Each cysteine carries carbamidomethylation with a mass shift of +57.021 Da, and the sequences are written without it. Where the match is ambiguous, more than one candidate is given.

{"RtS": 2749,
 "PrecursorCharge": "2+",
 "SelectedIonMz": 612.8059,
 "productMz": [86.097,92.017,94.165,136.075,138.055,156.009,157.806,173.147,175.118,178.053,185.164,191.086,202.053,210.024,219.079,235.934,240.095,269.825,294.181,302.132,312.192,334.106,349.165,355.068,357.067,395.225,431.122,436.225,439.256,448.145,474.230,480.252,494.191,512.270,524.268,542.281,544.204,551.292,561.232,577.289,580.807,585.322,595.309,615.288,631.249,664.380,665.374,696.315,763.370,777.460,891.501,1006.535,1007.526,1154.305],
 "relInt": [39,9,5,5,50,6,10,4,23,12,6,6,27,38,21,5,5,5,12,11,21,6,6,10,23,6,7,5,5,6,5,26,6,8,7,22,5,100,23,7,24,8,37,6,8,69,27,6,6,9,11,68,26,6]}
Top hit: AM(+15.99)DNLIAAAYR
Confidence: high, 99%
Modified residues: oxidation on M2; Elemental formula: C52H85N15O17S; Calculated monoisotopic mass: 1223.5969 Da; Error: +0.3 ppm; Intensity explained: 50%; Cleavages seen: 8 of 10; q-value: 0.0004; Protein: Photosystem I-associated linker protein CpcL (cpcL, P74625); Taxon: Synechocystis sp.; Cleavage: one end was not made by the enzyme; Order taken from the database: A8-Y10
Peak labels: L/I immonium = 86.097, Y immonium = 136.075, y1 = 175.118, a2 = 191.086, b2 = 219.079, b3 = 334.106, b4-NH3 = 431.122, b4 = 448.145, y4 = 480.252, b5-NH3 = 544.204, y5 = 551.292, b5 = 561.232, y10++ = 577.289, p-CH4SO++ = 580.807, y6 = 664.380, y7 = 777.460, y8 = 891.501, y9 = 1006.535

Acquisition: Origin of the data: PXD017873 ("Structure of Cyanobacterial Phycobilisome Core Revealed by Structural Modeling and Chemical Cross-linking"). The sample analysed here came from Synechocystis sp. PCC 6803 substr. GT-S. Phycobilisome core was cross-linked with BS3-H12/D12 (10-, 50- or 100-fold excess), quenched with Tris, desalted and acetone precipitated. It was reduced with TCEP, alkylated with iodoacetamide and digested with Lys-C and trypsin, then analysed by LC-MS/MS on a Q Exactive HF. The peptides come from proteins digested with trypsin. The instrument in this experiment was Q Exactive HF.